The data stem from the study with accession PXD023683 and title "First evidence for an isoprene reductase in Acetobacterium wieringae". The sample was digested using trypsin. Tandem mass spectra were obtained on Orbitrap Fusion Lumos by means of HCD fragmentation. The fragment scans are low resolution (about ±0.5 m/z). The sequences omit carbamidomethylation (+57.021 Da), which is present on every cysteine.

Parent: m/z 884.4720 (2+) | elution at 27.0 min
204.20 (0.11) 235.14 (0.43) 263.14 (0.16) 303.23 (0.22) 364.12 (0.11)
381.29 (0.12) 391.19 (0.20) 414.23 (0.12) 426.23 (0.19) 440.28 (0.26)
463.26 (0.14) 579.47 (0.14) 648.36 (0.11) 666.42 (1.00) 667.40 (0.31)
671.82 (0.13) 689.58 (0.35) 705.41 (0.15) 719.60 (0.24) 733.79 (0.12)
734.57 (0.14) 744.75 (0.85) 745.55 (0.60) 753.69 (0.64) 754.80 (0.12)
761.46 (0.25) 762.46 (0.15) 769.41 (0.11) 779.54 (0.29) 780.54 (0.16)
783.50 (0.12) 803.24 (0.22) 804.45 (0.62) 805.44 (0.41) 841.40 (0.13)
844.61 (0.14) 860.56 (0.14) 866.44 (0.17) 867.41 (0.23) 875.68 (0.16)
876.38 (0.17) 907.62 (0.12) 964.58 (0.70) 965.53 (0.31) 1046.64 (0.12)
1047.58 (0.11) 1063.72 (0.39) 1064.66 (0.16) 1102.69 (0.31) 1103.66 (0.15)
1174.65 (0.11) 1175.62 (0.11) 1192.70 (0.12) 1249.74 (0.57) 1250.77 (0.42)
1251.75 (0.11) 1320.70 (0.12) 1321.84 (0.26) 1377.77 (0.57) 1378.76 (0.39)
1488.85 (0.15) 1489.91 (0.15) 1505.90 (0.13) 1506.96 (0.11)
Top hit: YVQGAGEVGKLPEHVGK, confident, 99%
Formula: C79H126N22O24 | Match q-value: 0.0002 | Residues the ladder does not order: P12-E13, G16-K17
Identified fragments:
  204.20 y2
  235.14 a2
  263.14 b2
  303.23 y3
  391.19 b3
  440.28 y4
  648.36 y6-H2O
  666.42 y6
  667.40 y6 iso1
  689.58 y14++
  705.41 b7
  753.69 y15++
  761.46 y7-H2O
  779.54 y7
  780.54 y7 iso1
  803.24 y16++
  804.45 b8
  805.44 b8 iso1
  875.68 p-H2O++
  907.62 y8
  964.58 y9
  965.53 y9 iso1
  1046.64 y10-NH3
  1063.72 y10
  1064.66 y10 iso1
  1102.69 b11
  1103.66 b11 iso1
  1192.70 y11
  1249.74 y12
  1250.77 y12 iso1
  1320.70 y13
  1377.77 y14
  1378.76 y14 iso1
  1488.85 y15-NH3
  1489.91 y15-NH3 iso1
  1505.90 y15
  1506.96 y15 iso1